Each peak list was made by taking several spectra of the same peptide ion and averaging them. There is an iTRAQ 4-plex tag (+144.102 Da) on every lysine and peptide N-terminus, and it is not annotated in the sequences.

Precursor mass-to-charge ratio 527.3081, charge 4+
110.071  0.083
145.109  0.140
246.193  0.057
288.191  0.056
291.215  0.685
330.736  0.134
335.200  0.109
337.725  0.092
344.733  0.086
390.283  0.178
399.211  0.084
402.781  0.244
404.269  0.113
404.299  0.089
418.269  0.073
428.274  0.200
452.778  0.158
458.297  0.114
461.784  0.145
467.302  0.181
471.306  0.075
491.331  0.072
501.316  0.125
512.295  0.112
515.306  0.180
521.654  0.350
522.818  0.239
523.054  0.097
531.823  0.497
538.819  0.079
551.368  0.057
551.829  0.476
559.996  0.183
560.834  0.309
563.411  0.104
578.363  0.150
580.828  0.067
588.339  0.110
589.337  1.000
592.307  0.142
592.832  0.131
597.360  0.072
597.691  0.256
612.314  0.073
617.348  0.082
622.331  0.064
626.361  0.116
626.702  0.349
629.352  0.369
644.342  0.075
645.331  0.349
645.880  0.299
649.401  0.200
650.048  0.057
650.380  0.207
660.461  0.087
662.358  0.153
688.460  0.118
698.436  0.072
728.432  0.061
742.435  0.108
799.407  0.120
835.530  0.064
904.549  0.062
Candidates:
- KTGLFSPTMLINSHK - 0.99
Modified residues: only the fixed ones
Bonds covered: 11 of 14
Residues the ladder does not order: K1-G3, P7-T8
Annotation:
110.071  0.083 (imm. H)
145.109  0.140 (tag ion)
246.193  0.057 (?)
288.191  0.056 (b3 2+)
291.215  0.685 (y1)
330.736  0.134 (?)
335.200  0.109 (?)
337.725  0.092 (?)
344.733  0.086 (b4 2+)
390.283  0.178 (?)
399.211  0.084 (?)
402.781  0.244 (?)
404.269  0.113 (?)
404.299  0.089 (?)
418.269  0.073 (b5 2+)
428.274  0.200 (y2)
452.778  0.158 (b6-H2O 2+)
458.297  0.114 (?)
461.784  0.145 (b6 2+)
467.302  0.181 (?)
471.306  0.075 (?)
491.331  0.072 (?)
501.316  0.125 (?)
512.295  0.112 (?)
515.306  0.180 (y3)
521.654  0.350 (?)
522.818  0.239 (?)
523.054  0.097 (precursor-NH3 4+)
531.823  0.497 (?)
538.819  0.079 (?)
551.368  0.057 (?)
551.829  0.476 (b8-H2O 2+)
559.996  0.183 (?)
560.834  0.309 (b8 2+)
563.411  0.104 (?)
578.363  0.150 (?)
580.828  0.067 (?)
588.339  0.110 (?)
589.337  1.000 (?)
592.307  0.142 (?)
592.832  0.131 (y9 2+)
597.360  0.072 (?)
597.691  0.256 (?)
612.314  0.073 (?)
617.348  0.082 (b9-H2O 2+)
622.331  0.064 (?)
626.361  0.116 (b9 2+)
626.702  0.349 (?)
629.352  0.369 (y4)
644.342  0.075 (?)
645.331  0.349 (?)
645.880  0.299 (?)
649.401  0.200 (?)
650.048  0.057 (?)
650.380  0.207 (?)
660.461  0.087 (a4)
662.358  0.153 (?)
688.460  0.118 (b4)
698.436  0.072 (?)
728.432  0.061 (?)
742.435  0.108 (y5)
799.407  0.120 (?)
835.530  0.064 (b5)
904.549  0.062 (b6-H2O)

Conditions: The biological source of the sample is Plasmodium falciparum. Acquired with HCD fragmentation.